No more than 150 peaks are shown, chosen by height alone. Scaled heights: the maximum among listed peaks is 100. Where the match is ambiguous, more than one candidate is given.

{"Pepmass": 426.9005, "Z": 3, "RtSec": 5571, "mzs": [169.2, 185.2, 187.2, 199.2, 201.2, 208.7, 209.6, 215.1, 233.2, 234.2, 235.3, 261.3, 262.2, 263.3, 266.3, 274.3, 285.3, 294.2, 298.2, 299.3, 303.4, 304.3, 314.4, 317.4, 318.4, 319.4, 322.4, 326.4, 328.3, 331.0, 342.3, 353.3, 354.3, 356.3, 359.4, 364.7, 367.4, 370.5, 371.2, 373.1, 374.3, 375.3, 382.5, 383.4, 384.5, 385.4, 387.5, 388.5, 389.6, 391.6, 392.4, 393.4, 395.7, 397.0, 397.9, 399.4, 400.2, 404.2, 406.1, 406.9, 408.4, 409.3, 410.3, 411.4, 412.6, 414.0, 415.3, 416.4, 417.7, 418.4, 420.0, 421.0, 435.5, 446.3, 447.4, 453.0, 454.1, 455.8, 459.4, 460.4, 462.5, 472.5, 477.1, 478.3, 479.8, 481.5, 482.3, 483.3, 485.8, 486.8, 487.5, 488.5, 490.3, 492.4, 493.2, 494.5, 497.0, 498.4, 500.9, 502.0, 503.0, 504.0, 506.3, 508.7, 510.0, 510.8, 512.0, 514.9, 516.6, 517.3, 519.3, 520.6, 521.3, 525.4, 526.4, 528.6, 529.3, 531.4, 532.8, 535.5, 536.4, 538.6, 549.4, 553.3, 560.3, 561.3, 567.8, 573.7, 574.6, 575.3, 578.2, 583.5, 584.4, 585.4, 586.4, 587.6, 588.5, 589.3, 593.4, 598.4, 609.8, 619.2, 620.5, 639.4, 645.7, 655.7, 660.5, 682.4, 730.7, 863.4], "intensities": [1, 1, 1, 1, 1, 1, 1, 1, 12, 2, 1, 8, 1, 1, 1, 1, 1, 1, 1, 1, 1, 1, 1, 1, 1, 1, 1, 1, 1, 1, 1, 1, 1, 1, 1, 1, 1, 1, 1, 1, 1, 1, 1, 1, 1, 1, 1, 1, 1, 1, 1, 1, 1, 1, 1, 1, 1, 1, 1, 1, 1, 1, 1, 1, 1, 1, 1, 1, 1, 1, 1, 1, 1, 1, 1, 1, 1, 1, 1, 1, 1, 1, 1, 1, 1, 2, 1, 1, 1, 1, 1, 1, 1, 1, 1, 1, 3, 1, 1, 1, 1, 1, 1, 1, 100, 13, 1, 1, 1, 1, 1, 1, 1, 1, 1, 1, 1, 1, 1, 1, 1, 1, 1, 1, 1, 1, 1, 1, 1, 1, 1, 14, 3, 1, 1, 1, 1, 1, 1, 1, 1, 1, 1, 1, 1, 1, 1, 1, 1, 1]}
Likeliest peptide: LFGGMLEDIKR
Certainty: 90%
Modified residues: none
Monoisotopic mass: 1277.6802 Da
Backbone bonds with an ion: 3 of 10
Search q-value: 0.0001
Observed mass: 1277.680 Da
Fragment annotation: y9 2+ at 510.0, y10 2+ at 583.5, a2 at 233.2, b2 at 261.3, y8 2+ at 481.5

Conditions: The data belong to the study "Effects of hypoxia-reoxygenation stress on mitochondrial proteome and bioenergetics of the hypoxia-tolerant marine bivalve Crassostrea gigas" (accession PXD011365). The biological material was derived from Magallana gigas. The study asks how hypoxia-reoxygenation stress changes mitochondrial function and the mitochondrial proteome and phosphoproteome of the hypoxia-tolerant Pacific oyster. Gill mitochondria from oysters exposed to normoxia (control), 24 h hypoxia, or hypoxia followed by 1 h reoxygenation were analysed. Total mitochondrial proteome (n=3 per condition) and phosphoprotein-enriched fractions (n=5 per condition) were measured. The sample: material: gill mitochondria; extract: phosphoprotein-enriched mitochondrial proteins. The protease used was trypsin. Spectra were acquired by CID fragmentation. Low-resolution MS/MS; allow 0.5 m/z on fragment masses.